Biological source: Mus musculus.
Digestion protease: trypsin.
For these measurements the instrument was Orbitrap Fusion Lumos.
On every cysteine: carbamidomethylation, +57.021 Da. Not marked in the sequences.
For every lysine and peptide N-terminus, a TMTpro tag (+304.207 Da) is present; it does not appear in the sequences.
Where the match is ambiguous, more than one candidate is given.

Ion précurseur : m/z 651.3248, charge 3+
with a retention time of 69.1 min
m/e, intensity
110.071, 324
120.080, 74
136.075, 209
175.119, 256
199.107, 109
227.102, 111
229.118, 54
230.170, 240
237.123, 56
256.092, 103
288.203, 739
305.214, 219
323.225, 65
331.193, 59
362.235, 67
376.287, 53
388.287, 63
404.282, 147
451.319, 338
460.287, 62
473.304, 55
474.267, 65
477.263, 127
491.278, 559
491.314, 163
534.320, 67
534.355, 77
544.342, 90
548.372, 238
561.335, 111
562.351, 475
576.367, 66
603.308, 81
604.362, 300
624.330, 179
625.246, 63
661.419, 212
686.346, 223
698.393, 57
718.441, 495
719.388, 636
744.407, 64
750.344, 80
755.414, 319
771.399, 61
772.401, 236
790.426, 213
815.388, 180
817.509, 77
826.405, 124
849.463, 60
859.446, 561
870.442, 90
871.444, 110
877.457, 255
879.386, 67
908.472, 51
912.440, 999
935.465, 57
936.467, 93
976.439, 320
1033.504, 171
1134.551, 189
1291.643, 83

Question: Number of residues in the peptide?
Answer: 15 residues.

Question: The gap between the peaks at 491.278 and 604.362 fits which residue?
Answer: The spacing comes out at 113.084. That corresponds to leucine or isoleucine (L/I), residue mass 113.084.

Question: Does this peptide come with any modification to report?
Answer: The answer is yes: oxidation on M10.

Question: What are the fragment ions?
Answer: 175.119 = y1 +R, 288.203 = y2 +L, 474.267 = y4 +AD, 603.308 = y5 +E, 750.344 = y6 +M(+15.99), 879.386 = y7 +E, 976.439 = y8 +P, 362.235 = b1 +G, 491.278 = b2 +E, 604.362 = b3 +I, 719.388 = b4 +D, 790.426 = b5 +A, 877.457 = b6 +S, 686.346 = y6-CH4SO, 815.388 = y7-CH4SO, 912.440 = y8-CH4SO, 859.446 = b6-H2O, 576.367 = a3, 849.463 = a6, 305.214 = whole tag

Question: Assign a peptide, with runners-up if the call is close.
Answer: GEIDASVPEM(+15.99)EADLR (99%)

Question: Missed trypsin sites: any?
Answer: No.